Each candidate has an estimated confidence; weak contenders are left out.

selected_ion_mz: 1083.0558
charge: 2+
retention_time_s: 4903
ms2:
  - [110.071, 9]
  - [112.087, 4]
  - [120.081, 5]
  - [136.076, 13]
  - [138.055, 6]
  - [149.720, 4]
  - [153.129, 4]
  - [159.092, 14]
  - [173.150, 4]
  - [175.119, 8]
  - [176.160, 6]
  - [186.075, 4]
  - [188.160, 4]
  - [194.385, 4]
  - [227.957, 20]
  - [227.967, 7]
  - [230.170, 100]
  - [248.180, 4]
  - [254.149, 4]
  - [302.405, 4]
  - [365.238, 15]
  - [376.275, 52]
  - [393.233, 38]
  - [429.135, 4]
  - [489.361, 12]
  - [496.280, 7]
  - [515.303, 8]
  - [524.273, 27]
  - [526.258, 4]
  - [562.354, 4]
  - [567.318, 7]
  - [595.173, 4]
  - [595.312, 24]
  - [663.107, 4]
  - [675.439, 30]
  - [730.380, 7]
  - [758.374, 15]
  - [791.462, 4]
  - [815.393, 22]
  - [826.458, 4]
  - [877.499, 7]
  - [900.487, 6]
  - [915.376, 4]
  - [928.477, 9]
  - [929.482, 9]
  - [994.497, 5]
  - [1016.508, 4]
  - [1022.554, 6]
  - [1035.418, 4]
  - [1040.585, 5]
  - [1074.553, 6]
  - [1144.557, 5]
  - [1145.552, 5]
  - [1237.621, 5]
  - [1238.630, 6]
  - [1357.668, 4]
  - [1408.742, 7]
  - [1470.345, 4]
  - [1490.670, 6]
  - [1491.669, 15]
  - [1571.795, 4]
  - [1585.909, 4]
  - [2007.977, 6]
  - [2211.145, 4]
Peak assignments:
- 376.28: y1
- 489.36: y2
- 675.44: y3
- 877.50: y5
- 1237.62: y9
- 393.23: b1
- 524.27: b2
- 595.31: b3
- 758.37: b4
- 815.39: b5
- 928.48: b6
- 1144.56: b8
- 1490.67: b12
- 365.24: a1
- 496.28: a2
- 567.32: a3
- 730.38: a4
- 900.49: a6
- 1074.55: precursor-NH3++
- 136.08: immonium Y
- 159.09: immonium W
- 230.17: intact tag
- 929.48: b6 isotope
- 1145.55: b8 isotope
- 1238.63: y9 isotope
ID: [TMT6plex]-YMAYGLSESGSDWIK[TMT6plex]
P(correct): 0.99
Modifications: a TMT 6/10/11-plex tag on the N-terminus and a TMT 6/10/11-plex tag on K15; Formula: C93[13C]8H151N19[15N]2O29S; Backbone bonds with an ion: 11 of 14; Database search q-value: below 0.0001; Neutral mass: 2164.097 Da; Stretches of unproven order: S7-E8, S9-G10, S11-D12

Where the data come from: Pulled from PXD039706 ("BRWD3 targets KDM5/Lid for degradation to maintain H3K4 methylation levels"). Sample source (organism): Drosophila melanogaster. 18-24 h embryos lysed in NP40 buffer; anti-HA magnetic bead IP; methanol/chloroform precipitation, trypsin digestion, TMT10plex labelling, pooled; MudPIT (C18/SCX) nanoLC-MS/MS with data-dependent HCD on Orbitrap. Experimental condition: material: embryos; time: 18-24 h after egg laying; extract: anti-HA immunoprecipitation; mixed conditions: BRWD3-HA IP and Oregon-R control IP, 3 replicates each. Digested with trypsin. Peptides were fragmented with HCD and the spectra were recorded on Orbitrap Fusion.